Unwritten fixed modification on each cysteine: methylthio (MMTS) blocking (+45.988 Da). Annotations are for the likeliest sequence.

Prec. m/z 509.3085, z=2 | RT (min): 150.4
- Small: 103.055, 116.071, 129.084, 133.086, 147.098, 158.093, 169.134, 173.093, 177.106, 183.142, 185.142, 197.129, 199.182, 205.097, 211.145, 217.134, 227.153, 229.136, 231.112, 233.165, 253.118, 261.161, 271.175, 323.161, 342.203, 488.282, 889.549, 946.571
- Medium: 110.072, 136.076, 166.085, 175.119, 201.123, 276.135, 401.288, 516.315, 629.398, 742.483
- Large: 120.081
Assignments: 120.081 [Imm-F], 158.093 [y(1)-NH3], 175.119 [y(1)], 205.097 [int(GF)], 233.165 [int(FL-CO)], 261.161 [int(FL)], 271.175 [y(2)-NH3], 276.135 [b(3)], 342.203 [int(LLD)], 401.288 [y(3)], 516.315 [y(4)], 629.398 [y(5)], 742.483 [y(6)], 889.549 [y(7)], 946.571 [y(8)]
Interpretation: AGFLLDLLR
Match confidence: 99%
Molecular formula: C48H80N12O12
Calculated mass: 1016.6019 Da
Precursor error: +0.6 ppm
Share of listed intensity explained: 64%
Bonds covered: 7 of 8
Protein: Glutamate--tRNA ligase 2 (gltX2, A8FMZ3)

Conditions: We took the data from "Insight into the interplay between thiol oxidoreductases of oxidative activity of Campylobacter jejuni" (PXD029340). Sample: Campylobacter jejuni subsp. jejuni 81116. Periplasmic extracts (TSE osmotic shock), TCA precipitation, TCEP reduction, MMTS blocking, trypsin digestion, Oasis SPE; nanoAcquity UPLC BEH C18 (160 min ACN gradient) coupled to Q Exactive; pooled samples also measured in three m/z ranges. Conditions of this sample: strain: 81116; genome: CP000814; material: cells; extract: periplasmic proteins (osmotic shock, TCA precipitation); medium: BHI with 5% fetal bovine serum; time: 16-18 h; setting: microaerobic, 37 °C. The peptides come from proteins digested with trypsin. Analysis was carried out on Q Exactive.